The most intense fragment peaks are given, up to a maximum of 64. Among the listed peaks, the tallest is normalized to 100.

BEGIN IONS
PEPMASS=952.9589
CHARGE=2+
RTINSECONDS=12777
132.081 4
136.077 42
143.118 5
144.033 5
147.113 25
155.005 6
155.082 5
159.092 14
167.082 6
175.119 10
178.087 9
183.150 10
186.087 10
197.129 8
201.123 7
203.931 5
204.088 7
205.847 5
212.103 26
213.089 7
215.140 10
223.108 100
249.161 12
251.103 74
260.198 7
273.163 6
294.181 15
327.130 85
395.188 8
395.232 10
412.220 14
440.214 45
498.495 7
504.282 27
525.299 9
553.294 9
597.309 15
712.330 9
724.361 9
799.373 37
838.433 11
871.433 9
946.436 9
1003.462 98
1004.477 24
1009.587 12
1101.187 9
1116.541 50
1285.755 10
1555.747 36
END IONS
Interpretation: SYVPNDLLGFSDAMTFK
Posterior probability: 0.99
Mods: none
Error: +0.3 ppm
Matched intensity: 69%
Protein: UDP-glucuronosyltransferase 1A10 (UGT1A10, Q9HAW8)
Taxon: Homo sapiens
Measured neutral mass: 1903.903 Da
Peak annotations: imm Y 136.077; y1 147.113; int(VP) 197.129; int(PN) 212.103; a2 223.108; b2 251.103; y2 294.181; int(PND) 327.130; y3 395.232; int(PNDL) 440.214; y5 597.309; y6 712.330; y7 799.373; y8 946.436; y9 1003.462; y10 1116.541; y14 1555.747

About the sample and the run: The material is from Homo sapiens. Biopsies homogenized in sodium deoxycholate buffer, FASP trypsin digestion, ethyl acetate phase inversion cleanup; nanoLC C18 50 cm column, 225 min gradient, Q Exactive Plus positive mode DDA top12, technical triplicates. Sample conditions: material: colon mucosa biopsy (sigmoid); clinical group: ulcerative colitis (non-inflamed tissue); method: nanoLC C18, Q Exactive Plus, positive DDA, label-free. The fragments were produced by HCD.